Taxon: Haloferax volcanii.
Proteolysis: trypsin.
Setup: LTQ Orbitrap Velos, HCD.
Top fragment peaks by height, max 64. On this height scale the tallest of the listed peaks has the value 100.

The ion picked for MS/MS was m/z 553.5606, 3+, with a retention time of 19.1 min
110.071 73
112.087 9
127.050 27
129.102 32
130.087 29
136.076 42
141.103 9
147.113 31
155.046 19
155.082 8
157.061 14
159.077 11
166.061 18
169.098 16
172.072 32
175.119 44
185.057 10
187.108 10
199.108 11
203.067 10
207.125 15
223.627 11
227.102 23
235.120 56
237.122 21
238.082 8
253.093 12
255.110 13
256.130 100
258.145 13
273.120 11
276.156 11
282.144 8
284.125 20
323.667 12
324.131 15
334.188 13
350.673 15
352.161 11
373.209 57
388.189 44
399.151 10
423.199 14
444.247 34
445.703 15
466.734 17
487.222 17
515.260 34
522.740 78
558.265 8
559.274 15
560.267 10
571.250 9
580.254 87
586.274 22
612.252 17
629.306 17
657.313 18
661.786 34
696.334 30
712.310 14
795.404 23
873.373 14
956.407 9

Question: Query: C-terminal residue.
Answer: Arginine (R)

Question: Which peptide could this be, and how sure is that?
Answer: GNTYDAM(ox)DEAERDR
Assignment confidence: very high

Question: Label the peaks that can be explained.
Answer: imm. R-17 112.087, imm. Y 136.076, b2-17 155.046, b2 172.072, y1 175.119, y3^2 223.627, b3-18 255.110, b3 273.120, y5^2 323.667, y6^2 388.189, y7^2 445.703, y4-17 558.265, y10-64^2 580.254, y10^2 612.252, y5-17 629.306, y7-17 873.373

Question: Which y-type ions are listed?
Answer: y1, y3, y5, y6, y7 and y10.

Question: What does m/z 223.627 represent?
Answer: Peak at m/z 223.627, assigned y3^2: the last 3 residues (RDR), charge 2+.

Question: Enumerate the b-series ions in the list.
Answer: b2 and b3.